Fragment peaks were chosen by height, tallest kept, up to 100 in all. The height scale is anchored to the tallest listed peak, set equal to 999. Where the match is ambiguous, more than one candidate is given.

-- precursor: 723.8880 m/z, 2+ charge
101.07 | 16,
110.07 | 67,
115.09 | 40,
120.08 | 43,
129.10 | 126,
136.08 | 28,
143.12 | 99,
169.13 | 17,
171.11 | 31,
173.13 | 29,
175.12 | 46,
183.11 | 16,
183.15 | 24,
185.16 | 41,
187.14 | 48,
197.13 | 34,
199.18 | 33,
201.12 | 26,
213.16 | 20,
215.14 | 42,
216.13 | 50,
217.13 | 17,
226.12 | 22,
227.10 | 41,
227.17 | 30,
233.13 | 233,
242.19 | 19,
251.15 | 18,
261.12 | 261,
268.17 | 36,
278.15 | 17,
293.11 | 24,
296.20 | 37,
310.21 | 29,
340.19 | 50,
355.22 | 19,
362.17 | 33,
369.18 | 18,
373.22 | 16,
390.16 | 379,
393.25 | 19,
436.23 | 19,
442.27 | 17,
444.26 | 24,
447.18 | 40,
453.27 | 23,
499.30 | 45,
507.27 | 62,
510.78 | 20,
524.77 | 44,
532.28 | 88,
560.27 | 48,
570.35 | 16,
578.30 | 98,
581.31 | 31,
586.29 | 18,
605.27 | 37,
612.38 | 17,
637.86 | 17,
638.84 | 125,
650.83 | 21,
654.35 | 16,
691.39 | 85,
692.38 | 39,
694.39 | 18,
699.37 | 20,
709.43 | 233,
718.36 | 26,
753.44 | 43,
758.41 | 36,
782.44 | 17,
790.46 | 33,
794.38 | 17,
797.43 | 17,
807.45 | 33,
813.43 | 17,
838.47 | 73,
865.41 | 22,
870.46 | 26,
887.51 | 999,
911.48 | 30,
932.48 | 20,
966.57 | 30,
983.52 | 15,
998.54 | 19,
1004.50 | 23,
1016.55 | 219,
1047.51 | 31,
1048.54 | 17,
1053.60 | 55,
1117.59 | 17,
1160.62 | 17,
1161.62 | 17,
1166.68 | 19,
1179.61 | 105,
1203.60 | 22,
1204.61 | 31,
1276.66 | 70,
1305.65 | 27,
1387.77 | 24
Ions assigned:
* 175.12 = y1 +R
* 436.23 = y3 +NF
* 507.27 = y4 +A
* 578.30 = y5 +A
* 691.39 = y6 +L
* 790.46 = y7 +V
* 887.51 = y8 +P
* 444.26 = y8(2+)
* 1016.55 = y9 +E
* 1179.61 = y10 +Y
* 1276.66 = y11 +P
* 638.84 = y11(2+)
* 171.11 = b2 +GL
* 268.17 = b3 +P
* 560.27 = b5 +YE
* 998.54 = y9-H2O
* 581.31 = y10-H2O(2+)
* 143.12 = a2
* 532.28 = a5
* 169.13 = int PV-CO
* 185.16 = int VL-CO
* 197.13 = int PV
* 213.16 = int VL
* 227.10 = int EP
* 233.13 = int PY-CO
* 261.12 = int PY
* 293.11 = int YE
* 310.21 = int PVL
* 390.16 = int PYE
* 699.37 = int PYEPVL
* 120.08 = Imm-F
* 136.08 = Imm-Y
First choice: GLPYEPVLAANFR
Confidence: very high, 99%
Calculated mass: 1445.7667 Da
Backbone bonds with an ion: 10 of 12
Observed mass: 1445.761 Da
Probably mixed in: LTLKNPDEHIILPEIISKEPLGPAVR (4+), giving b2 215.14, y4 442.27, y5 499.30, y7 709.43, b7 782.44, y8 838.47, b8 911.48, y9 966.57, b9 1048.54, y10 1053.60, b10 1161.62, y11 1166.68

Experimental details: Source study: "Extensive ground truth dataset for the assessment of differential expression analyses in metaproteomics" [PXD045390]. The protein sample was treated with trypsin for digestion. Fragmentation by HCD; spectra measured on Orbitrap Exploris 480.